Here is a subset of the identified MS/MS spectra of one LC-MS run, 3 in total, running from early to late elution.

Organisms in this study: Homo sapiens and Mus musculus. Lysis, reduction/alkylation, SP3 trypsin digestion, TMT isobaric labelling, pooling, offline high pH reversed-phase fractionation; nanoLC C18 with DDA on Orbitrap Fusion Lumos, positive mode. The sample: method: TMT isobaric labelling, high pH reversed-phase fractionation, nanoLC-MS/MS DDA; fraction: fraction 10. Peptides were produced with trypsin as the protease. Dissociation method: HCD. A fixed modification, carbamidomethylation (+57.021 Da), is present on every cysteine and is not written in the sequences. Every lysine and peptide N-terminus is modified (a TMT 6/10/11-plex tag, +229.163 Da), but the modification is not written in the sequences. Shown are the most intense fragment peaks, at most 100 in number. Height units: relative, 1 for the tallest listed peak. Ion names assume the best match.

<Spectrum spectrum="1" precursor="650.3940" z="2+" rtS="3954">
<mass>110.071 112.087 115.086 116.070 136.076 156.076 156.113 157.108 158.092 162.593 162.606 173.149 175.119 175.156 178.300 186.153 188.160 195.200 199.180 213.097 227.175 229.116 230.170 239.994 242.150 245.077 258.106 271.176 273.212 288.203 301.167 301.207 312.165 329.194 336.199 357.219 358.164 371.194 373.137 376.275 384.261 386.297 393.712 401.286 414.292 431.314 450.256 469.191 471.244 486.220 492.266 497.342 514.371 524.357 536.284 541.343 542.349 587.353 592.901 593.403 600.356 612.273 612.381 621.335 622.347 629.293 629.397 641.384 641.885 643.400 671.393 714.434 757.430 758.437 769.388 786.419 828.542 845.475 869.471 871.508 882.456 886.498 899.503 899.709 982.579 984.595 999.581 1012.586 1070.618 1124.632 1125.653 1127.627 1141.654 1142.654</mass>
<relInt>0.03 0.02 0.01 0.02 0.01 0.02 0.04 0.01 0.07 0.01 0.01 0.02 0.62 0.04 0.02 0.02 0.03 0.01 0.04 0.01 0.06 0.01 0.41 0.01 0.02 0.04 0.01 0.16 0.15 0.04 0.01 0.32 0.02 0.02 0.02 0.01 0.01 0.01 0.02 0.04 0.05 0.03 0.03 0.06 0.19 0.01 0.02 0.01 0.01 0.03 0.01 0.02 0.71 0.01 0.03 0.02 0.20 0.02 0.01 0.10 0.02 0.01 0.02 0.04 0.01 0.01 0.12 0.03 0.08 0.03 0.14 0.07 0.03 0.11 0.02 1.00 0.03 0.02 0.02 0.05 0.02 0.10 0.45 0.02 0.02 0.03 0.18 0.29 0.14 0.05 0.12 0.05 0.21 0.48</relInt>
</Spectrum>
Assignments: y1 175.119, y2 288.203, y3 401.286, y4 514.371, y5 629.397, y6 758.437, y7 886.498, y8 999.581, b1 301.207, b2 414.292, b3 542.349, b4 671.393, b5 786.419, b6 899.503, b7 1012.586, y1-H2O 157.108, y1-NH3 158.092, y2-NH3 271.176, y3-NH3 384.261, y4-NH3 497.342, y7-NH3 869.471, b5-NH3 769.388, a1 273.212, a2 386.297, a4 643.400, a6 871.508, a7 984.595, p-H2O++ 641.384, p-NH3++ 641.885, int(IL-CO) 199.180, int(IL) 227.175, int(DI) 229.116, int(LQ) 242.150, int(ED) 245.077, int(QE) 258.106, int(LQE) 371.194, int(QED) 373.137, int(EDIL) 471.244, int(LQED) 486.220, Imm-R-NH3 112.087, intact tag 230.170
Interpretation: ALQEDILLR (confident)

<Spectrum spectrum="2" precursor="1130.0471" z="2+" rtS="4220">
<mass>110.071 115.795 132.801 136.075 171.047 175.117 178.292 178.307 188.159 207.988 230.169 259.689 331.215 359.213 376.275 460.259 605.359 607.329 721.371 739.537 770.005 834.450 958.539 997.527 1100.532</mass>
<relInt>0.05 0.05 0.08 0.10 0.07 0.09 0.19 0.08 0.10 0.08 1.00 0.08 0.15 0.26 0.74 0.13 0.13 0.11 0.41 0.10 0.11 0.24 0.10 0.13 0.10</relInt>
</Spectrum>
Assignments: y1 376.275, b1 359.213, b2 460.259, b3 607.329, b4 721.371, b5 834.450, b6 997.527, a1 331.215, Imm-Y 136.075, intact tag 230.169
Interpretation: ETFNLYYYESDNDK (probable)

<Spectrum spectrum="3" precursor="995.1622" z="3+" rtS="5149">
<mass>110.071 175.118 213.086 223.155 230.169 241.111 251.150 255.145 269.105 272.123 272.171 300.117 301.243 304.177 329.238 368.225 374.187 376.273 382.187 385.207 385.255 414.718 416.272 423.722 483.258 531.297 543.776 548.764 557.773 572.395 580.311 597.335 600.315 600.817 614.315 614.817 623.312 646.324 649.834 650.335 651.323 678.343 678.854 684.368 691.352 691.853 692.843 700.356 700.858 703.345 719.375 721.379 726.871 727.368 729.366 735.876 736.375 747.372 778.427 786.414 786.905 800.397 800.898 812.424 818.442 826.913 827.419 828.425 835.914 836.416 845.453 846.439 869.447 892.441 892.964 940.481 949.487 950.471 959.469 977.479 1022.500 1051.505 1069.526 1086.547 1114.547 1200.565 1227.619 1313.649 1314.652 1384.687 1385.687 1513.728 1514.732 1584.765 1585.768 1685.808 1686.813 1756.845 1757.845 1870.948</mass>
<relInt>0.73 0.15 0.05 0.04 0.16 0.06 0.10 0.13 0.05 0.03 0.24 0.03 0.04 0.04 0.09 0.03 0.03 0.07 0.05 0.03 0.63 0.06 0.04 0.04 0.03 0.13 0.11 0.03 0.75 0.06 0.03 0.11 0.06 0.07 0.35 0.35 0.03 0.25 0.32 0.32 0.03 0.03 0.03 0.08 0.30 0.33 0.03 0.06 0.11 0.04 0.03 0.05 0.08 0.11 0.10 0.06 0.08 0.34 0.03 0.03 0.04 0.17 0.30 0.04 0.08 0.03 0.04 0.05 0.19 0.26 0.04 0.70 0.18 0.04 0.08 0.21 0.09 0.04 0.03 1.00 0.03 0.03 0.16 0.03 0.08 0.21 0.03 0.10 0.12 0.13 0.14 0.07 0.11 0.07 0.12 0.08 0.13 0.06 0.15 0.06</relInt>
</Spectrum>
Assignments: y1 175.118, y2 272.171, y3 385.255, y5 597.335, y6 684.368, y7 812.424, y8 869.447, y9 940.481, y10 1069.526, y11 1200.565, y12 1313.649, y13 1384.687, y13++ 692.843, y14 1513.728, y15 1584.765, y16 1685.808, y17 1756.845, b1 329.238, b2 416.272, b3 531.297, b4 646.324, b5 747.372, b6 846.439, b7 977.479, b8 1114.547, b8++ 557.773, b9 1227.619, b9++ 614.315, b10++ 649.834, b11++ 700.356, b12++ 735.876, b13++ 800.397, b14++ 835.914, b17++ 1022.500, y2-NH3 255.145, y3-NH3 368.225, y4-NH3 483.258, y5-NH3 580.311, b5-H2O 729.366, b6-H2O 828.425, b7-H2O 959.469, b8-H2O++ 548.764, b11-H2O++ 691.352, b12-H2O++ 726.871, b14-H2O++ 826.913, a1 301.243, a5 719.375, a6 818.442, a7 949.487, a8 1086.547, int(PD) 213.086, int(HL-CO) 223.155, int(MH-CO) 241.111, int(HL) 251.150, int(MH) 269.105, int(AEA) 272.123, int(SPD) 300.117, int(AEAL) 385.207, Imm-H 110.071, intact tag 230.169, b9++ M+1 614.817, b10++ M+1 650.335, b11-H2O++ M+1 691.853, b12-H2O++ M+1 727.368, b12++ M+1 736.375, b13++ M+1 800.898, b14-H2O++ M+1 827.419, b14++ M+1 836.416, y12 M+1 1314.652, y13 M+1 1385.687, y14 M+1 1514.732, y15 M+1 1585.768, y16 M+1 1686.813
Interpretation: VSDDTVMHLATAEALMEAGQSPDLPR (confident)